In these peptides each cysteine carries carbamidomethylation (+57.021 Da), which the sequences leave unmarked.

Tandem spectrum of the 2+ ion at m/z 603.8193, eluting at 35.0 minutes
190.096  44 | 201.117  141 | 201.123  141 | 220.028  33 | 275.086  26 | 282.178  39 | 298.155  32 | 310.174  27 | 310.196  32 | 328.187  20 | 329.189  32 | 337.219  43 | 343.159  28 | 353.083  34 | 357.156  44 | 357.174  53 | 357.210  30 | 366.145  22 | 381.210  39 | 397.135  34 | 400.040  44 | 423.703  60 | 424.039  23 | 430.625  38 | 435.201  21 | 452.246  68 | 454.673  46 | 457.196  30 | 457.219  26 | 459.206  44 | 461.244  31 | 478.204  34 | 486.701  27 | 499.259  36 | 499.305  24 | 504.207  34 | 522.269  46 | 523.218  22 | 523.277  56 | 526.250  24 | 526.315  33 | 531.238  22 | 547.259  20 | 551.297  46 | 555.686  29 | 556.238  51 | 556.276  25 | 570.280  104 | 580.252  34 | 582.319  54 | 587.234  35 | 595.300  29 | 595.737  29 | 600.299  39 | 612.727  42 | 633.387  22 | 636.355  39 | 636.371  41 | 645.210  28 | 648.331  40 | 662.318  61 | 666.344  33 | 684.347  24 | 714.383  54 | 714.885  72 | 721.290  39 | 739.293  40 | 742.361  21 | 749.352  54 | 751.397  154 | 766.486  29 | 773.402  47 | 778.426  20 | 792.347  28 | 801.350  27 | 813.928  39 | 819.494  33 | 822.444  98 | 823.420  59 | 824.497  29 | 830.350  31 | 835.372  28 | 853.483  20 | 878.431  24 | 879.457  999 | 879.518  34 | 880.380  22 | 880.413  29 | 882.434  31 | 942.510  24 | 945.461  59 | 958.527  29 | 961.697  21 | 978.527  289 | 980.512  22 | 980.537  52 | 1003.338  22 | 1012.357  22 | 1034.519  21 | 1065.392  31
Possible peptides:
1. DLVGADIAAAYK (high)
PTMs: none
Molecular formula: C54H87N13O18
Calculated mass: 1205.6292 Da
Precursor mass error: -4.3 ppm
Intensity explained: 40%
Backbone bonds with an ion: 9 of 11
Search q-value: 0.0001
Source protein: Polyribonucleotide nucleotidyltransferase (pnp, B8GWZ0)
Organism: Caulobacter vibrioides
Measured neutral mass: 1205.624 Da
Fragment assignments: {"y2": 310.17, "y3": 381.21, "y4": 452.25, "y6": 636.37, "y7": 751.40, "y8": 822.44, "y9": 879.46, "y10": 978.53, "b3": 328.19, "b7": 684.35, "b7-H2O": 666.34, "a2": 201.12, "precursor-NH3^2": 595.30, "int VGAD": 343.16, "int GADI": 357.17}

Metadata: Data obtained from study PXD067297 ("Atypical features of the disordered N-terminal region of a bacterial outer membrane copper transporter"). Taxonomy: Caulobacter vibrioides NA1000. Conditions of this sample: strain: NA1000; medium: PYE. The peptides result from digestion with trypsin. For these measurements the instrument was timsTOF Pro.